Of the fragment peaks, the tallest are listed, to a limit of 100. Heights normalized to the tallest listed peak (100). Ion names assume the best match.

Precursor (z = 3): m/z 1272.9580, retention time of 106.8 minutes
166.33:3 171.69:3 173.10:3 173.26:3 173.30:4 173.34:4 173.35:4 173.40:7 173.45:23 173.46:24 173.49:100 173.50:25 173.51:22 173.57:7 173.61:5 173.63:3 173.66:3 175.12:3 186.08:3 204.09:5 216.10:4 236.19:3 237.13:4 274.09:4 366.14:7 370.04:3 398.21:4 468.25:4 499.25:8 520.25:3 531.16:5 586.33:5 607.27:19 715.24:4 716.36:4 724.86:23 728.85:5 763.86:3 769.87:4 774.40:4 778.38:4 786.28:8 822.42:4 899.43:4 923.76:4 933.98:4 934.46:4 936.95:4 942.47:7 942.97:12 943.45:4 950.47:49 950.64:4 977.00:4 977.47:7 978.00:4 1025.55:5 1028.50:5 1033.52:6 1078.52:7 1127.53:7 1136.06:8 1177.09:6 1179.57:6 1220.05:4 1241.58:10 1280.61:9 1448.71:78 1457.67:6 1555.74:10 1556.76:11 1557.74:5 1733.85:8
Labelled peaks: y1 = 175.12 | SGA internal = 216.10 | PATTQ internal = 499.25 | y4 = 520.25 | y5 = 607.27 | y13^2 = 724.86 | b14^2 = 728.85 | b15-17^2 = 769.87 | y14^2 = 774.40 | b15^2 = 778.38 | b8 = 899.43 | b18^2 = 942.47 | b18^2 isotope = 942.97 | y8 = 950.47 | b19-17^2 = 977.47 | b20-18^2 = 1033.52 | y9 = 1078.52 | y10 = 1179.57 | b11 = 1241.58 | y11 = 1280.61 | y13 = 1448.71 | b15 = 1555.74 | y16 = 1733.85
Interpretation: DTPSYVHVENVSGAVSQLSLGEVPATTQPFVSSEER 90%
PTMs: none
Elemental formula: C165H258N44O60
Error: +0.8 ppm
Bond coverage: 15 of 35
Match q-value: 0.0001
Residues the ladder does not order: D1-V8, E9-V11, S12-A14, S16-L18, S19-L20, G21-E22, P24-A25, P29-V31, S33-E35

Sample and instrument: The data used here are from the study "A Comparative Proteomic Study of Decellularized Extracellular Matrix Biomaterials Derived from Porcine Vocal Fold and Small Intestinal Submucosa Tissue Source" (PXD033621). The sample was obtained from Sus scrofa. The study compares the proteomes of decellularized extracellular matrix (dECM) biomaterials from two porcine tissue sources. Native vocal fold tissue, vocal fold dECM, and a commercial small intestinal submucosa dECM were each analysed in six runs. Recorded for this sample: material: vocal fold; treatment: native (not decellularized). Proteolytic enzyme: trypsin. The mass spectrometer used for acquisition was Orbitrap Fusion.